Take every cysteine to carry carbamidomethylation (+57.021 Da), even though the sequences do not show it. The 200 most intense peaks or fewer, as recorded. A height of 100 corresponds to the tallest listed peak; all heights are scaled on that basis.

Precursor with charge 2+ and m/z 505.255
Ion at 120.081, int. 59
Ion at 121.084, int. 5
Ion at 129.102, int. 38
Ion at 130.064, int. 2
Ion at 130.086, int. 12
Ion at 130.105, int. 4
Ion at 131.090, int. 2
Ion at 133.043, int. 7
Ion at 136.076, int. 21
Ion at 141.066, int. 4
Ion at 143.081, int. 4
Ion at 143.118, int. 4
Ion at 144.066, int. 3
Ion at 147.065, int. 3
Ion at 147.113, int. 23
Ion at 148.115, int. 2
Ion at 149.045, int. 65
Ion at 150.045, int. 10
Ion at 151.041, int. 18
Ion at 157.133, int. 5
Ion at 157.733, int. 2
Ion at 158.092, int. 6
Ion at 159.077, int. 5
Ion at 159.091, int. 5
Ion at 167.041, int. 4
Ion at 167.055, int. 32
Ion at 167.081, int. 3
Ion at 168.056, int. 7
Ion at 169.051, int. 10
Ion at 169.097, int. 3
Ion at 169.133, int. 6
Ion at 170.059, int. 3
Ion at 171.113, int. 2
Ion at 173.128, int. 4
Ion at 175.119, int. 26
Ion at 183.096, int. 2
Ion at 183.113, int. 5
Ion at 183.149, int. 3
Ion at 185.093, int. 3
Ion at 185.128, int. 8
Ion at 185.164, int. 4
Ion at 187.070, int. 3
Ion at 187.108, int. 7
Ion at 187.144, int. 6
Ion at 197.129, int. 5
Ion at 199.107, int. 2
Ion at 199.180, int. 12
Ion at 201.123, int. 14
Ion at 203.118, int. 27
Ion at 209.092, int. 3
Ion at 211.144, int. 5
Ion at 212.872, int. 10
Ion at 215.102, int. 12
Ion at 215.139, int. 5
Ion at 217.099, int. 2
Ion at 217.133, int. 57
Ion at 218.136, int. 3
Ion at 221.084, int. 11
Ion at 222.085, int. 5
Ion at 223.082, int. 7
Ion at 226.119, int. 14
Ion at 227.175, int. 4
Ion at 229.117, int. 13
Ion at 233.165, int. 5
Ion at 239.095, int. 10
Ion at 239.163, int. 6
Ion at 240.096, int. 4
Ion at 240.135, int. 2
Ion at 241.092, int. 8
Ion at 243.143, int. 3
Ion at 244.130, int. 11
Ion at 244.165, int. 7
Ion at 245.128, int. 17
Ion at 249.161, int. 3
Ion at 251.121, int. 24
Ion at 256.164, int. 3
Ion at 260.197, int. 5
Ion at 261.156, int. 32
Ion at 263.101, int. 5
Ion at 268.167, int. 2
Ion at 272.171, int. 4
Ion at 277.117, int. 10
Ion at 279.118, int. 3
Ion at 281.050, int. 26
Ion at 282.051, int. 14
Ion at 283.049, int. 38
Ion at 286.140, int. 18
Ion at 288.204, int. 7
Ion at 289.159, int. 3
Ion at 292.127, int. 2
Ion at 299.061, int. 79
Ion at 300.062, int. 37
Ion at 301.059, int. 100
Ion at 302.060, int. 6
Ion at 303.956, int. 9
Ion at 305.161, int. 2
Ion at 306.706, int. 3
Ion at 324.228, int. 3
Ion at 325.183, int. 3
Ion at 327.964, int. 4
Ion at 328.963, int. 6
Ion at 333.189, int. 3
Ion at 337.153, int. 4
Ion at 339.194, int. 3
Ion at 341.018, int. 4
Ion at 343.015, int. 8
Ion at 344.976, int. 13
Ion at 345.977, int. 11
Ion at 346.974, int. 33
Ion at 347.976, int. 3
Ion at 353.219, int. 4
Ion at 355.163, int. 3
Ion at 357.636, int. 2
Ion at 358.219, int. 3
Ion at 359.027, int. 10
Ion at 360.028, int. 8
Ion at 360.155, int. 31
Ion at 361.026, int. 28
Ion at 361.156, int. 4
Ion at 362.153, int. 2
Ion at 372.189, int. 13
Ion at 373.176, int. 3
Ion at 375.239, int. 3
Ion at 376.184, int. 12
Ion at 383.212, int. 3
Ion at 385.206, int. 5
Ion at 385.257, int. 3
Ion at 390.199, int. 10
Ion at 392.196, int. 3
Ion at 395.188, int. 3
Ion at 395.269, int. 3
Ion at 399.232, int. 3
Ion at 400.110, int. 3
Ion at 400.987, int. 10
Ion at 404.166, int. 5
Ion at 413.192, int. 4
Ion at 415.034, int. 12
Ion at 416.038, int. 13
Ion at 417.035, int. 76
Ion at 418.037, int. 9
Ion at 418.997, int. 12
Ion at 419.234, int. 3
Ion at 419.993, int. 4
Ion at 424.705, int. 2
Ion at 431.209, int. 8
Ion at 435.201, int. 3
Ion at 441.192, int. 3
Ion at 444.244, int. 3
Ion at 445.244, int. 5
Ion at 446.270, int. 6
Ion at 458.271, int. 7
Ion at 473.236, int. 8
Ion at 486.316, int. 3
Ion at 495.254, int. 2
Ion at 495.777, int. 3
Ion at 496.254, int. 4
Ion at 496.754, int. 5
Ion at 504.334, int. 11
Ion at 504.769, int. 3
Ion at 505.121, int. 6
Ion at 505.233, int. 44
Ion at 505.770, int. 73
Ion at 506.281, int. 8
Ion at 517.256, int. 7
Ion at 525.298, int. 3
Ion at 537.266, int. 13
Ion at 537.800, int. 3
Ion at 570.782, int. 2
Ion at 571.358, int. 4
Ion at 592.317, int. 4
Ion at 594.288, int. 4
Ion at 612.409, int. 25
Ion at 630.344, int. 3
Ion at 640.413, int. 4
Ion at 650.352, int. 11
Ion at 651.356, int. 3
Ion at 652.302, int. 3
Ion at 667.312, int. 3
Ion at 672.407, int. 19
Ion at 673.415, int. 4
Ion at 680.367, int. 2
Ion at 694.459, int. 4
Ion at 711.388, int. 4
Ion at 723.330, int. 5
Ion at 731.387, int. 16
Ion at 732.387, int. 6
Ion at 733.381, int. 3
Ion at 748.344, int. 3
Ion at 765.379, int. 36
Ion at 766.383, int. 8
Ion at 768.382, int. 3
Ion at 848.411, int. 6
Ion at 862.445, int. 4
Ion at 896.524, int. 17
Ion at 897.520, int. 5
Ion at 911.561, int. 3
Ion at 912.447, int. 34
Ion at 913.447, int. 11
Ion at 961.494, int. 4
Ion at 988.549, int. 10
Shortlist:
1. PFDLFENK, high, 99%
Mods: none | Share of listed intensity explained: 25% | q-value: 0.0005 | Peptide ends: one end was not made by the enzyme
What each peak is: y_1 (147.113); y_2 (261.156); y_3 (390.199); y_4 (537.266); y_5 (650.352); y_6 (765.379); y_7 (912.447); b_2 (245.128); b_3 (360.155); b_4 (473.236); y_1-H2O (129.102); y_1-NH3 (130.086); y_2-NH3 (244.130); y_3-H2O (372.189); y_3-NH3 (373.176); y_6-NH3 (748.344); a_2 (217.133); a_4 (445.244); int FDL (376.184); int DLFE (505.233); immonium F (120.081); immonium F+i (121.084); y_1-H2O+i (130.105); y_1-NH3+i (131.090); y_1+i (148.115); a_2+i (218.136); b_3+i (361.156); y_5+i (651.356); y_6+i (766.383); y_7+i (913.447)

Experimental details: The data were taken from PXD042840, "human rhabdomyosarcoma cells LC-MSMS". The sample was prepared from Homo sapiens. Experimental condition: run type: blank. Enzyme used for proteolysis: trypsin. The instrument in this experiment was Q Exactive HF; ions were fragmented by HCD.